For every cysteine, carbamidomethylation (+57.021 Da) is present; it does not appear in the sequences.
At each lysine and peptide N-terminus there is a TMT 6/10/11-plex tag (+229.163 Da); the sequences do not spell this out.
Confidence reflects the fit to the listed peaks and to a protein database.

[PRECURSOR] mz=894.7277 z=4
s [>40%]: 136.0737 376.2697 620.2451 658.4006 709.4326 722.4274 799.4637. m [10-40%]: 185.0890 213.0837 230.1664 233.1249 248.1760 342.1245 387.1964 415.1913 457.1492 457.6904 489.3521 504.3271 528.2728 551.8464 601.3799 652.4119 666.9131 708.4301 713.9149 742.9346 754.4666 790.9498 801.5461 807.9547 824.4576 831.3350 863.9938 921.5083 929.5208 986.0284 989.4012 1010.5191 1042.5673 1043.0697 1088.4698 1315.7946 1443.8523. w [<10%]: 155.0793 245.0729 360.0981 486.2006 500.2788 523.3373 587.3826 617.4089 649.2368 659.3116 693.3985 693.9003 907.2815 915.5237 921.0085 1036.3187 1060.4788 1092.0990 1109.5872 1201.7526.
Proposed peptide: KITPFGVNQPGPYIMYTTVDAN[Deamidated]GYLK
How sure: 0.99
Mods: deamidation on N22 | Chemical formula: C158[13C]12H262N33[15N]3O45S | Precursor mass error: -15.0 ppm | Organism: Mus musculus | Residues the ladder does not order: K1-T3, P4-F5, P10-G11, P12-Y13, I14-T18, D20-A21
Annotation: 136.07 Y immonium, 155.08 int PG, 230.17 intact tag, 376.27 y1, 415.19 int PGPY, 489.35 y2, 523.34 b5++, 528.27 int PGPYI, 551.85 b6++, 601.38 b7++, 652.41 y3, 658.40 b8++, 659.31 int PGPYIM, 709.43 y4, 713.91 b9-NH3++, 722.43 b9++, 790.95 b11-NH3++, 799.46 b11++, 801.55 b3, 824.46 y5, 921.01 b13-NH3++, 921.51 b13-NH3++ 13C, 929.52 b13++, 1010.52 y7, 1042.57 b15-H2O++, 1043.07 b15-NH3++, 1109.59 y8, 1201.75 b7, 1315.79 b8, 1443.85 b9

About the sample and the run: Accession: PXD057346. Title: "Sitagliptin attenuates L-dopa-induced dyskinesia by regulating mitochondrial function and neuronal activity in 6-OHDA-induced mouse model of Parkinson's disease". The material is from Mus musculus. Conditions of this sample: run type: fraction series; material: striatum; mixed conditions: vehicle + L-dopa and sitagliptin + L-dopa; fraction: fraction 01. Digestion protease: trypsin. Precursors were fragmented using HCD; instrument: Orbitrap Exploris 240.